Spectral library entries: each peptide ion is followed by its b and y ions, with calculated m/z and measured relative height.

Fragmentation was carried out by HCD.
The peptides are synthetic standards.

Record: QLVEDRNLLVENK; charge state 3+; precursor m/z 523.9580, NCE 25
147.113 11 y1
242.150 13 b2
261.156 22 y2
301.679 9 y5++
341.218 4 b3
390.198 15 y3
489.267 51 y4
493.293 5 y8++
550.807 45 y9++
602.351 36 y5
615.328 95 y10++
664.862 100 y11++
721.404 16 y12++

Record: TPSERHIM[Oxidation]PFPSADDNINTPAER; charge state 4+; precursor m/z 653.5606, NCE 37
175.119 20 y1
188.103 3 y3++
199.108 6 b2
236.629 12 y4++
286.145 2 b5++
304.162 3 y2
354.675 3 b6++
375.199 9 y3
411.217 3 b7++
437.217 2 b11+++
472.251 65 y4
484.735 31 b8++
533.261 6 b9++
571.283 5 b5
573.299 27 y5
606.795 33 b10++
608.284 3 y11++
655.322 3 b11++
687.342 100 y6
698.838 9 b12++
708.342 11 b6
734.356 6 b13++
791.870 9 b14++
800.426 7 y7
821.426 16 b7
849.383 19 b15++
906.404 20 b16++
914.469 3 y8
968.462 27 b8
1212.583 17 b10

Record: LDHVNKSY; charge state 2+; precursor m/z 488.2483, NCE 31
182.081 40 y1
229.118 8 b2
269.113 32 y2
354.195 5 b6++
366.177 36 b3
374.193 100 y6++
397.208 8 y3
397.711 29 b7++
431.706 38 y7++
465.246 22 b4
511.251 18 y4
579.289 11 b5
610.320 18 y5
707.383 13 b6
747.378 10 y6
794.416 7 b7
862.405 5 y7

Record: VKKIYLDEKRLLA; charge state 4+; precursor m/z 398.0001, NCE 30
203.139 11 y2
228.171 12 b2
235.178 2 b4++
300.713 17 y5++
316.710 3 b5++
356.266 3 b3
365.235 100 y6++
374.217 3 y9+++
422.748 29 y7++
425.259 11 b10+++
430.766 30 b7++
454.610 9 y11+++
462.954 3 b11+++
469.350 7 b4
472.324 25 y4
479.290 35 y8++
497.308 51 y12+++
500.648 5 b12+++
559.334 10 b9++
560.822 51 y9++
600.419 21 y5
617.364 36 y10++
632.413 5 b5
637.385 6 b10++
681.411 39 y11++
729.462 16 y6
844.489 31 y7
957.573 11 y8
1120.636 10 y9